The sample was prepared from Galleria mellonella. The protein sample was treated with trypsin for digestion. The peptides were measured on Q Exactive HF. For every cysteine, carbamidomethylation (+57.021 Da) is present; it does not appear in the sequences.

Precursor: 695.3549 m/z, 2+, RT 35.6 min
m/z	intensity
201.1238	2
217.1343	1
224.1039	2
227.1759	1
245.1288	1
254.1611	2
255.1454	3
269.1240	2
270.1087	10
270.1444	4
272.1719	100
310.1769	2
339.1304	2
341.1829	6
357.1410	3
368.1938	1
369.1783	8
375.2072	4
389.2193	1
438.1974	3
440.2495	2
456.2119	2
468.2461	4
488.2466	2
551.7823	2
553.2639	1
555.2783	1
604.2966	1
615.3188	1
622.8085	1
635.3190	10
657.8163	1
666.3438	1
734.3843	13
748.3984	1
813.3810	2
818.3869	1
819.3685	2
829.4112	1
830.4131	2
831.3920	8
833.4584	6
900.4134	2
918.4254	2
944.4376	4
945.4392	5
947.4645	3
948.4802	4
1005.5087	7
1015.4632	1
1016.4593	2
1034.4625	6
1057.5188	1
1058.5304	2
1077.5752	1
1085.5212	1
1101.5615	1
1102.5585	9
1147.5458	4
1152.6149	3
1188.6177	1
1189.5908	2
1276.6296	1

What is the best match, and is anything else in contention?
LSSPGN(deam)VVFTDPR [0.99]

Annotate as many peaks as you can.
* 272.1719 = y2
* 488.2466 = y4
* 635.3190 = y5
* 734.3843 = y6
* 833.4584 = y7
* 948.4802 = y8
* 1005.5087 = y9
* 1102.5585 = y10
* 551.7823 = y10^2
* 1189.5908 = y11
* 1276.6296 = y12
* 201.1238 = b2
* 254.1611 = y2-18
* 255.1454 = y2-17
* 1085.5212 = y10-17
* 270.1444 = b3-18
* 270.1087 = internal-PGN(deam)
* 357.1410 = internal-SPGN(deam)
* 369.1783 = internal-PGN(deam)V
* 468.2461 = internal-PGN(deam)VV
* 615.3188 = internal-PGN(deam)VVF

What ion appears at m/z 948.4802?
The signal at m/z 948.4802 is annotated y8: the last 8 residues (NVVFTDPR), charge 1+.